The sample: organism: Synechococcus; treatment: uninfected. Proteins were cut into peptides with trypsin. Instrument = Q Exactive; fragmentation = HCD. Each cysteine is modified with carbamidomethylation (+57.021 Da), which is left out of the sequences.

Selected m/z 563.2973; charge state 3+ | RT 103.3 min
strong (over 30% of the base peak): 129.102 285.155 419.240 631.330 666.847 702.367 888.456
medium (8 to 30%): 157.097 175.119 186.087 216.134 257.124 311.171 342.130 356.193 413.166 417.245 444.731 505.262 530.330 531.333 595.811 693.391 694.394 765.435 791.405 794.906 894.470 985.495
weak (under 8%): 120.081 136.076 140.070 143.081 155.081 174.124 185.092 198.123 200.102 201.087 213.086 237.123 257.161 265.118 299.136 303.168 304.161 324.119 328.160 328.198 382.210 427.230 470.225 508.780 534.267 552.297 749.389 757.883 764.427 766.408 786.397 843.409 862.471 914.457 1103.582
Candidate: VGQAAASSKPGSIDPFR
How sure: high, 99%
Modifications: none
Calculated mass: 1686.8689 Da
Mass error: +0.7 ppm
Neutral mass: 1686.870 Da
Order not shown by the fragments: G11-I13, P15-F16
Fragment annotation: 120.081 [imm. F], 129.102 [a2], 143.081 [internal AA], 155.081 [internal PG], 157.097 [b2], 175.119 [y1], 185.092 [internal DP-CO], 186.087 [internal GQ], 198.123 [internal SK-H2O], 200.102 [internal QA], 213.086 [internal DP], 216.134 [internal SK], 257.124 [internal GQA], 257.161 [a3], 285.155 [b3], 303.168 [internal SSK], 328.160 [internal GQAA], 328.198 [a4], 356.193 [b4], 419.240 [y3], 427.230 [b5], 444.731 [y8²⁺], 470.225 [internal PGSID], 508.780 [y9²⁺], 534.267 [y4], 552.297 [y10²⁺], 595.811 [y11²⁺], 631.330 [y12²⁺], 666.847 [y13²⁺], 702.367 [y14²⁺], 757.883 [y15-NH3²⁺], 786.397 [y16-NH3²⁺], 791.405 [y7], 794.906 [y16²⁺], 888.456 [y8], 1103.582 [y10]
Likely also present: ETEAYILER (2+, m/z 562.28): 304.161 [y2], 417.245 [y3], 530.330 [y4], 693.391 [y5], 764.427 [y6]